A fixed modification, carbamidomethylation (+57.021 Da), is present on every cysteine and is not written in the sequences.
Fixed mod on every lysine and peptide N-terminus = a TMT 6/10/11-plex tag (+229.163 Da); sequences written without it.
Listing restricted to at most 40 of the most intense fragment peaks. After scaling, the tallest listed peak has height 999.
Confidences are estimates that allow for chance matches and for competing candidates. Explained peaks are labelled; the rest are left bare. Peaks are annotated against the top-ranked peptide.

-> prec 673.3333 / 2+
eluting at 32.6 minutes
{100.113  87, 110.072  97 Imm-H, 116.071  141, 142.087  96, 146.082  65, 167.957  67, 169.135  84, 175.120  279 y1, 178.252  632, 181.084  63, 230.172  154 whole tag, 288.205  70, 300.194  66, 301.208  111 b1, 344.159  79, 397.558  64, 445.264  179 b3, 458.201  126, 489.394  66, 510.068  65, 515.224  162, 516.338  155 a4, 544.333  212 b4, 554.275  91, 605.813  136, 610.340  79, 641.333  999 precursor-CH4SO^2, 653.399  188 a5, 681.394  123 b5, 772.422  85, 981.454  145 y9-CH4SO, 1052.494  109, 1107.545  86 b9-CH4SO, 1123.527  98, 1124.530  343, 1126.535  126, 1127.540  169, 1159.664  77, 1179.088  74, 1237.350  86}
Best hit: ASGVHM[+15.9949]NNDR - firm, 99%
Molecular formula: C50[13C]4H89N18[15N]O19S; Mass error: +8.4 ppm; Bond coverage: 5 of 9; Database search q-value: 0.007; From protein: ABC transporter related (Dhaf_2830, B8FXD5); Position in protein: 251-260; Taxon: Desulfitobacterium hafniense; Measured neutral mass: 1344.652 Da; Residues whose order the peaks leave open: S2-G3, M6-D9

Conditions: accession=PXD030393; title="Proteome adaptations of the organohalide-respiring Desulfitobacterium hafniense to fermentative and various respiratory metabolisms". The material is from Desulfitobacterium hafniense DCB-2. The sample was digested using trypsin. Mass spectrometer Orbitrap Fusion Lumos, fragmentation HCD.